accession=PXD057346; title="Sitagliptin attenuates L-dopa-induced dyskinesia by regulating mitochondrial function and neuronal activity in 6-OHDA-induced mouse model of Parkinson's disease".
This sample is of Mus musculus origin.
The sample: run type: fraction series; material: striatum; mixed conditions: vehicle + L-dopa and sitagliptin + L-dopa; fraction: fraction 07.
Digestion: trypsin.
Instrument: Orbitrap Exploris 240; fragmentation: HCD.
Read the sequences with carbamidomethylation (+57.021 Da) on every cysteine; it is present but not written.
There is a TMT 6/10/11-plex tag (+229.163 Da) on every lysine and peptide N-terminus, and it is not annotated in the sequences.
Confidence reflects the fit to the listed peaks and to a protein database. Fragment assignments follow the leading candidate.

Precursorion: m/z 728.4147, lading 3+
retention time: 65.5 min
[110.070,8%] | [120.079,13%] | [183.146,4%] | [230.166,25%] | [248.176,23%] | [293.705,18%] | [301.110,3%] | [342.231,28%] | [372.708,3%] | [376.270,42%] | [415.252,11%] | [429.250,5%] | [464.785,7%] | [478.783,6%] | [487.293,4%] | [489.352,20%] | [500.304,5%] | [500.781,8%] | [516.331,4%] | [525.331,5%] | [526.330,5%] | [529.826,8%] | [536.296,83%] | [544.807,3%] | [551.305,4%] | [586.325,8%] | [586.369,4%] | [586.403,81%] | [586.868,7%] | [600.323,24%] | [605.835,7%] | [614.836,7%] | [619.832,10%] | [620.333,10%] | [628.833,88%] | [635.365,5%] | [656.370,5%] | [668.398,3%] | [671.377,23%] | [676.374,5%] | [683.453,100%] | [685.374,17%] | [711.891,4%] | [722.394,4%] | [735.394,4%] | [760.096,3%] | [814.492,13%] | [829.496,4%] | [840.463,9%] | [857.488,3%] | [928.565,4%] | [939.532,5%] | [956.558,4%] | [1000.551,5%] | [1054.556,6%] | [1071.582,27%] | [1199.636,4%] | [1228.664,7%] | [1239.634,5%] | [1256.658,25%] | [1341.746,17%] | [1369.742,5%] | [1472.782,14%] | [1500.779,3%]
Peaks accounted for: 376.270 (y1), 489.352 (y2), 586.403 (y3), 293.705 (y3++), 683.453 (y4), 342.231 (y4++), 814.492 (y5), 372.708 (b4++), 857.488 (b5), 429.250 (b5++), 956.558 (b6), 478.783 (b6++), 1071.582 (b7), 536.296 (b7++), 1199.636 (b8), 600.323 (b8++), 1256.658 (b9), 628.833 (b9++), 1369.742 (b10), 685.374 (b10++), 1500.779 (b11), 605.835 (y9-NH3++), 840.463 (b5-NH3), 939.532 (b6-NH3), 1054.556 (b7-NH3), 1239.634 (b9-NH3), 619.832 (b9-H2O++), 676.374 (b10-H2O++), 829.496 (a5), 928.565 (a6), 1228.664 (a9), 1341.746 (a10), 1472.782 (a11), 301.110 (int DQG), 230.166 (cleaved tag), 620.333 (b9-H2O++ iso1)
Likeliest peptide: TREQLVDQGIMPPLK
Estimated confidence: 99%
Elemental formula: C91[13C]8H169N23[15N]2O27S; Theoretical neutral mass: 2182.2550 Da; Protein's organism: Mus musculus; Measured neutral mass: 2182.222 Da